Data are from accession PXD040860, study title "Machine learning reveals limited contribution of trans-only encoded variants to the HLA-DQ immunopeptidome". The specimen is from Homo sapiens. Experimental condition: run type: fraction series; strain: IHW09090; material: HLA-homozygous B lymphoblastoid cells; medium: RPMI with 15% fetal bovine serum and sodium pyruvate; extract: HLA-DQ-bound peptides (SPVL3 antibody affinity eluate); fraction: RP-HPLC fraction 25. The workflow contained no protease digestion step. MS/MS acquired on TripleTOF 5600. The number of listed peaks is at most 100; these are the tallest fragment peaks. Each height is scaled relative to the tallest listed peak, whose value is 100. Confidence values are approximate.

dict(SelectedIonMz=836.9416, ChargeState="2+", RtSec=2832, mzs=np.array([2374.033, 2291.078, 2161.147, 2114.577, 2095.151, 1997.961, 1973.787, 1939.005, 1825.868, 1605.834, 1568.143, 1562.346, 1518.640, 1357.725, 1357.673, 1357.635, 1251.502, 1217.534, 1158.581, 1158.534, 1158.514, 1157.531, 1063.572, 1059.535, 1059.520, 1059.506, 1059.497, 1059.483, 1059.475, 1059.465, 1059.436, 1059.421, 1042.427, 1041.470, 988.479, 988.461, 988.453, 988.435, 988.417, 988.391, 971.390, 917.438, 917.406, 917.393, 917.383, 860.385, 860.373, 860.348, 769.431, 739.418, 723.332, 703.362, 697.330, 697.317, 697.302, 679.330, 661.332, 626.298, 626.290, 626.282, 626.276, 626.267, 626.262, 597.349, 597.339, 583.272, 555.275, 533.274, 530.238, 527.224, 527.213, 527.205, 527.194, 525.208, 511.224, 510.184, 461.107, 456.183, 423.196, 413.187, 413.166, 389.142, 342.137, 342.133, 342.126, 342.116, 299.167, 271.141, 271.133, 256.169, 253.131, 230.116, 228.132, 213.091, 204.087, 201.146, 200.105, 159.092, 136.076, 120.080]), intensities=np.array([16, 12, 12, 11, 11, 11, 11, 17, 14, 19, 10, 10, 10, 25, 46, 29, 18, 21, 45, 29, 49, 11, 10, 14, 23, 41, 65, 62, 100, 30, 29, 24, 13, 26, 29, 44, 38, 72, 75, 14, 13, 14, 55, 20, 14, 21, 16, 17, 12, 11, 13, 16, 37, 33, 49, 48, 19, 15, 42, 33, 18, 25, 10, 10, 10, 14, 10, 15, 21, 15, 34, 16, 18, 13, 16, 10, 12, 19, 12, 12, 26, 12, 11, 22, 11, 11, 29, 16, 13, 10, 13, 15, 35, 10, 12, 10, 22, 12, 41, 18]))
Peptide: NPDEAVAYGAAVQAAIL
Conf.: very strong
Modifications: none
Formula: C74H117N19O25
Error: +13.1 ppm
Share of listed intensity explained: 29%
Cleavages seen: 10 of 16
Stretches of unproven order: N1-E4, Q13-A14, A15-L17
Peak annotations: {"b11": 1059.475, "b10": 988.435, "b9": 917.406, "imm. Y": 136.076, "b5": 527.213, "b7": 697.317, "b12": 1158.534, "int(AVQ)": 299.167, "b14": 1357.635, "int(PDEA)": 413.166, "b11-H2O": 1041.470, "int(GAA)": 200.105, "b4": 456.183, "b6": 626.276, "b8": 860.373, "int(QAA)": 271.141, "int(PDEAVA)": 583.272, "b11-NH3": 1042.427, "b10-NH3": 971.390, "int(PDE)": 342.126, "y8-NH3": 739.418, "int(AAI)": 256.169, "y6-NH3": 597.349, "b5-NH3": 510.184}